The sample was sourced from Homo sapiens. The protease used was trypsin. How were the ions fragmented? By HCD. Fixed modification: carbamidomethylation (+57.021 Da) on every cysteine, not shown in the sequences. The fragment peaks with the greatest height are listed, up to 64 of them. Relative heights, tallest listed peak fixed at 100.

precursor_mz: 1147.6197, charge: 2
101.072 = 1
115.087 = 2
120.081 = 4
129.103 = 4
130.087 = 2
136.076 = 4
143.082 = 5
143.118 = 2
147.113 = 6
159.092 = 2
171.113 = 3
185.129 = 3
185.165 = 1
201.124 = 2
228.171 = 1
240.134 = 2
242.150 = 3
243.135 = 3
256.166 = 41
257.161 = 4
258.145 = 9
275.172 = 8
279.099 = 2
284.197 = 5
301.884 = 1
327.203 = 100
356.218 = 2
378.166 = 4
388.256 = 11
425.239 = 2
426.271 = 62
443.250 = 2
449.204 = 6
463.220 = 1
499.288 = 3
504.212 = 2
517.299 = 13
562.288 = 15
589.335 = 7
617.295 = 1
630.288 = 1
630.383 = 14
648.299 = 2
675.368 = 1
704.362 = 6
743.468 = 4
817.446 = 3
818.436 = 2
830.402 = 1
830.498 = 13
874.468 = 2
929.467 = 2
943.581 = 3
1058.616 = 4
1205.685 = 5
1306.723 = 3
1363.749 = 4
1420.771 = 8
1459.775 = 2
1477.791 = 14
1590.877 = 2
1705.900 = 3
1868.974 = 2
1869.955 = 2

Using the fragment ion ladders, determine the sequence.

The precursor at m/z 1147.6197 with charge 2+ has a neutral mass of 2293.225 Da.

y ions read from the C-terminal end; the starting point is water plus a proton (19.018):
y1 147.113: +128.095 = K
y2 275.172: +128.059 = Q
y3 388.256: +113.084 = L/I
y4 517.299: +129.043 = E
y5 630.383: +113.084 = L/I
y6 743.468: +113.085 = L/I
y7 830.498: +87.030 = S
y8 943.581: +113.083 = L/I
y9 1058.616: +115.035 = D
y10 1205.685: +147.069 = F
y11 1306.723: +101.038 = T
y12 1363.749: +57.026 = G
y13 1420.771: +57.022 = G
y14 1477.791: +57.020 = G
y15 1590.877: +113.086 = L/I
y16 1705.900: +115.023 = D
y17 1868.974: +163.074 = Y
Subtracting the last y ion from MH+: 425.26 = a gap (residues unknown)

b ladder as read from the N-terminus, with a proton (1.007) as the base:
b 143.082: +142.075 = tentatively A + A
b 256.166: +113.084 = L/I
b 327.203: +71.037 = A
b 426.271: +99.068 = V
b 589.335: +163.064 = Y
b 704.362: +115.027 = D
b 817.446: +113.084 = L/I
b 874.468: +57.022 = G

Result: [142.075 Da]LAVYDLGGGTFDLSLLELQK, incomplete where a mass is shown. Any L could be I.

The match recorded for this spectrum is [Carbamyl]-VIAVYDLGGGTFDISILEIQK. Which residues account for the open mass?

Gap 142.075 -> [Carbamyl]-V (142.074)
Calculated mass 2293.221 Da; observed 2293.225 Da.

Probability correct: 0.99
Fragment annotation:
- 101.07: immonium Q
- 115.09: a1
- 120.08: immonium F
- 129.10: y1-H2O
- 130.09: y1-NH3
- 136.08: immonium Y
- 143.08: b1
- 143.12: internal AV-CO
- 147.11: y1
- 171.11: internal AV
- 185.13: internal IA
- 201.12: internal IS
- 228.17: a2
- 242.15: internal IQ
- 243.14: internal LE
- 256.17: b2
- 257.16: y2-H2O
- 258.15: y2-NH3
- 275.17: y2
- 279.10: internal YD
- 284.20: internal IAV
- 327.20: b3
- 356.22: internal ILE
- 378.17: internal VYD
- 388.26: y3
- 426.27: b4
- 443.25: internal SILE
- 449.20: internal AVYD
- 463.22: internal FDIS
- 499.29: y4-H2O
- 517.30: y4
- 589.34: b5
- 630.38: y5
- 704.36: b6
- 743.47: y6
- 817.45: b7
- 830.50: y7
- 874.47: b8
- 943.58: y8
- 1058.62: y9
- 1205.69: y10
- 1306.72: y11
- 1363.75: y12
- 1420.77: y13
- 1459.78: y14-H2O
- 1477.79: y14
- 1590.88: y15
- 1705.90: y16
- 1868.97: y17